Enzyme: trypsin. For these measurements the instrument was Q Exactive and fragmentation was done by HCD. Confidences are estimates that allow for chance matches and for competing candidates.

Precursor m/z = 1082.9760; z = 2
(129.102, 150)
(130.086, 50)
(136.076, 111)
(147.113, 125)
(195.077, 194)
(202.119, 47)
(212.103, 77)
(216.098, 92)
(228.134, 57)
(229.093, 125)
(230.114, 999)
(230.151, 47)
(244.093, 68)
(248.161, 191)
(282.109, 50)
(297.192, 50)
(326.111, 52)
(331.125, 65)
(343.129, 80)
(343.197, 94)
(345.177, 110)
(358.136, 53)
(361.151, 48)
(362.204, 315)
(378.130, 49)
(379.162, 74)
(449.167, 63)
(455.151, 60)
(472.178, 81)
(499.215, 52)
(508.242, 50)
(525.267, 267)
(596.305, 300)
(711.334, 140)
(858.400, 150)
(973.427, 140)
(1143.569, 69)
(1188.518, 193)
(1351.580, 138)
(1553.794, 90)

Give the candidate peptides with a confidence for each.
TQINNNEYSQDFDAYNTK
Confidence: high

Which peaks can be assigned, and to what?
{"230.114": "b2", "362.204": "y3", "596.305": "y5", "525.267": "y4", "1188.518": "y10", "248.161": "y2", "129.102": "y1-H2O", "858.400": "y7", "973.427": "y8", "711.334": "y6", "1351.580": "y11", "229.093": "internal-NN", "147.113": "y1", "136.076": "immonium Y", "345.177": "y3-NH3", "343.197": "b3", "216.098": "internal-SQ", "472.178": "internal-NNNE", "212.103": "b2-H2O", "379.162": "internal-YSQ", "244.093": "internal-NE", "331.125": "internal-SQD", "449.167": "internal-DFDA", "228.134": "internal-IN", "358.136": "internal-NNE", "508.242": "y4-NH3", "130.086": "y1-NH3", "378.130": "internal-DFD", "361.151": "internal-YSQ-H2O", "230.151": "y2-H2O", "202.119": "a2"}

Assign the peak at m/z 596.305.
The peak at m/z 596.305 is y5: the last 5 residues (AYNTK), charge 1+.

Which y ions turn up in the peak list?
y1, y2, y3, y4, y5, y6, y7, y8, y10 and y11.